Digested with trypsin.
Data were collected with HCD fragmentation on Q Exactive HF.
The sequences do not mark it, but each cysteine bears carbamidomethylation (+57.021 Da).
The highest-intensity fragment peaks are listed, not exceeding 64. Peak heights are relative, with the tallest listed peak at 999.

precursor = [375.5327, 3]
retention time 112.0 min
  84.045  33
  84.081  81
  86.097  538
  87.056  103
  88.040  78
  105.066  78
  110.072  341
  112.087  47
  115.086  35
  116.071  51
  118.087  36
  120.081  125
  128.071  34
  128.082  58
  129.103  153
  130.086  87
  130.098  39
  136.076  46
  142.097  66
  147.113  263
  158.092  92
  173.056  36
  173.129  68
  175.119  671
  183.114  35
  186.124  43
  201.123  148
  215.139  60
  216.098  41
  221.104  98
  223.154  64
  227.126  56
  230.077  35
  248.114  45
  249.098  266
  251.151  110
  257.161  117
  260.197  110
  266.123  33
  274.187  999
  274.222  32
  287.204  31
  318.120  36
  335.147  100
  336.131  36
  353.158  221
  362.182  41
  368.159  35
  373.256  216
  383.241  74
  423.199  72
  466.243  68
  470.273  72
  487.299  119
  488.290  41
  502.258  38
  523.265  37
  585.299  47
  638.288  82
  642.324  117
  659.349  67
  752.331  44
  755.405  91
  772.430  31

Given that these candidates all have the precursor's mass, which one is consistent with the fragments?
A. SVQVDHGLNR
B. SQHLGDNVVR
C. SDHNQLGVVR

SQHLGDNVVR (B).

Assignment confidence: 99%
Peak annotations: y_2 (274.187) | y_1 (175.119) | immonium L/I (86.097) | immonium H (110.072) | b_3 (353.158) | y_3 (373.256) | y_4 (487.299) | y_6-17 (642.324) | y_2-17 (257.161) | int HL (251.151) | immonium N (87.056) | b_3-18 (335.147) | y_1-17 (158.092) | y_7-17 (755.405) | b_6 (638.288) | immonium D (88.040) | int HLGD (423.199) | y_4-17 (470.273) | b_4 (466.243) | y_6 (659.349) | int HL-28 (223.154) | immonium R-17 (112.087) | y_5-17 (585.299) | b_7 (752.331) | b_2 (216.098) | b_5 (523.265) | b_3-17 (336.131) | int GD (173.056) | int DN (230.077) | b_7-17(2+) (368.159) | int QH (266.123) | immonium Q-17 (84.045) | y_7 (772.430)